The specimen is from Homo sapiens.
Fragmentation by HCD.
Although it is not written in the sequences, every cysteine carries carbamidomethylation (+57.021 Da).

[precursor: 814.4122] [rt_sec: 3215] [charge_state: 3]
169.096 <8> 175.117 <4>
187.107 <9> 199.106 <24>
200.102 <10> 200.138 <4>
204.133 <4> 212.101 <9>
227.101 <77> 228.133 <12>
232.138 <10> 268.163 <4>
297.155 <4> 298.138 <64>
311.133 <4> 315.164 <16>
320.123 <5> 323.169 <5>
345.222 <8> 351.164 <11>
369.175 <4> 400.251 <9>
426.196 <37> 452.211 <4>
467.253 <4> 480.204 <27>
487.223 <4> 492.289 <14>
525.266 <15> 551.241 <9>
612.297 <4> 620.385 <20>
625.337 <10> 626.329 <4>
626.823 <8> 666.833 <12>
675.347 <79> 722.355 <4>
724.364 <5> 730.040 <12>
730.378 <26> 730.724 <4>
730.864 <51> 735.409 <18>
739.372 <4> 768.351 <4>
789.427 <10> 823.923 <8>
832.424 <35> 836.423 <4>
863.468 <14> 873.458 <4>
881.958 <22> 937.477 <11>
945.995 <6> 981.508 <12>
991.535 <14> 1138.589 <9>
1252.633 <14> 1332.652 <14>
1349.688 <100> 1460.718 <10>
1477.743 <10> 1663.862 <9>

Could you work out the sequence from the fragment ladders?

Precursor m/z 814.4122, charge 3+, neutral mass 2440.215 Da.

For the y series, read from the C-terminus and start from water plus a proton (19.018):
y1 175.117: +156.099 = R
y2 232.138: +57.021 = G
y3 345.222: +113.084 = L/I
y4 492.289: +147.067 = F
y5 620.385: +128.096 = K
y6 735.409: +115.024 = D
y7 863.468: +128.059 = Q
y8 991.535: +128.067 = Q
y9 1138.589: +147.054 = F
y10 1252.633: +114.044 = N
y11 1349.688: +97.055 = P
y12 1477.743: +128.055 = Q
Spacing between the final y ion and MH+: 963.48 = a gap (residues unknown)

The b series is read from the N-terminus and starts from a proton (1.007):
b 351.164: +350.157 = a gap (residues unknown)
b 480.204: +129.040 = E
b 551.241: +71.037 = A

From b 551.241, y 1477.743 and the neutral mass: 413.25 = a gap (residues unknown)

From these steps alone: [350.157]EA[413.25]QPNFQQDKFLGR. Any L could be I.

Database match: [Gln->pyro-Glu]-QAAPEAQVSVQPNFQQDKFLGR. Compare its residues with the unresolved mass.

Gap 350.157 -> [Gln->pyro-Glu]-QAAP (350.159)
Gap 413.25 -> QVSV (413.227)
Peptide mass: 2440.214 Da (calculated).

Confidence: high
Peak assignments: {"y1": 175.117, "y2": 232.138, "y3": 345.222, "y4": 492.289, "y5": 620.385, "y6": 735.409, "y7": 863.468, "y8": 991.535, "y9": 1138.589, "y10": 1252.633, "y10^2+": 626.823, "y11": 1349.688, "y11^2+": 675.347, "y12": 1477.743, "y12^2+": 739.372, "y14^2+": 832.424, "y15^2+": 881.958, "y16^2+": 945.995, "y17^2+": 981.508, "y19^3+": 730.040, "b4": 351.164, "b5": 480.204, "b6": 551.241, "y11-17": 1332.652, "y11-17^2+": 666.833, "y12-17": 1460.718, "y12-18^2+": 730.378, "y12-17^2+": 730.864, "y16-17^2+": 937.477, "a4": 323.169, "a5": 452.211, "int. AP": 169.096, "int. VS": 187.107, "int. PE-28": 199.106, "int. AQ": 200.102, "int. QV-28": 200.138, "int. PN": 212.101, "int. PE": 227.101, "int. QV": 228.133, "int. QVS-18": 297.155, "int. APE": 298.138, "int. QVS": 315.164, "int. AAPE": 369.175, "int. PEAQ": 426.196, "int. QPNF": 487.223, "int. PEAQV": 525.266, "int. PEAQVS": 612.297}